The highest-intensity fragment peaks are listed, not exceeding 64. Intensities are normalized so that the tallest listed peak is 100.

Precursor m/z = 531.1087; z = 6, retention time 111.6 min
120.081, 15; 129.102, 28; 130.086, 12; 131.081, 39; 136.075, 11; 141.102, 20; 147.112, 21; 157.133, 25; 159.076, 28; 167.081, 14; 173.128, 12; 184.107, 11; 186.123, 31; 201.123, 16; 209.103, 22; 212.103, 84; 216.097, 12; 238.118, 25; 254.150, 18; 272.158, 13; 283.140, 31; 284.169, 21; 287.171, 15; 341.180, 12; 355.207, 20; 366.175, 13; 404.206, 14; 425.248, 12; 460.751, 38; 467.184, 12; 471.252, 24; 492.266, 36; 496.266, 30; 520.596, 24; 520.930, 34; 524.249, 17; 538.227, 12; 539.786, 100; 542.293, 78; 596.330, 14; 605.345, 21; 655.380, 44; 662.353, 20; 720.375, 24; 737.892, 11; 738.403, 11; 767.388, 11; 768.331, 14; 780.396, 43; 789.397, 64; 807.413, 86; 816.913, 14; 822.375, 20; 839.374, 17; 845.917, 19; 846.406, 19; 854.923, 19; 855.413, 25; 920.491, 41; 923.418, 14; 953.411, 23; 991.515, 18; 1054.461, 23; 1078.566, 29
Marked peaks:
- y(1)-18, 129.102
- y(1)-17, 130.086
- int(SA-28), 131.081
- y(1), 147.112
- int(SA), 159.076
- int(LS-28), 173.128
- int(PN-28), 184.107
- b(1), 186.123
- int(LS), 201.123
- int(AH), 209.103
- int(PN), 212.103
- int(TN), 216.097
- int(ALS-18), 254.150
- int(ALS), 272.158
- int(PNA), 283.140
- y(2), 284.169
- y(3), 355.207
- int(DLH), 366.175
- y(7)^2, 404.206
- y(8)^2, 460.751
- int(HVDD), 467.184
- b(4), 471.252
- y(4), 492.266
- y(9)^2, 496.266
- y(10)^2, 539.786
- b(5), 542.293
- y(11)^2, 596.330
- y(5), 605.345
- b(6), 655.380
- y(6), 720.375
- b(7)-18, 738.403
- b(15)-18^2, 780.396
- b(15)^2, 789.397
- y(7), 807.413
- b(16)-18^2, 845.917
- b(16)-17^2, 846.406
- b(16)^2, 854.923
- y(8), 920.491
- y(9), 991.515
- y(10), 1078.566
First choice: [+57.0215]-KVADALTNAVAHVDDMPNALSALSDLHAHK, probability 0.85
Modifications: carbamidomethylation on the N-terminus; Chemical formula: C136H221N41O45S; Calculated mass: 3180.5986 Da; Mass error: +3.1 ppm; Intensity explained: 74%; Bond coverage: 17 of 29; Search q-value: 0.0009; From protein: Hemoglobin subunit alpha (HBA1, P69905); Taxon: Homo sapiens; Observed mass: 3180.609 Da; Residues the ladder does not order: V2-D4, T7-D15, P17-A19

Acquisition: Source organism: Homo sapiens. Cleavage enzyme: trypsin. MS2 spectra: HCD, acquired on LTQ Orbitrap Elite.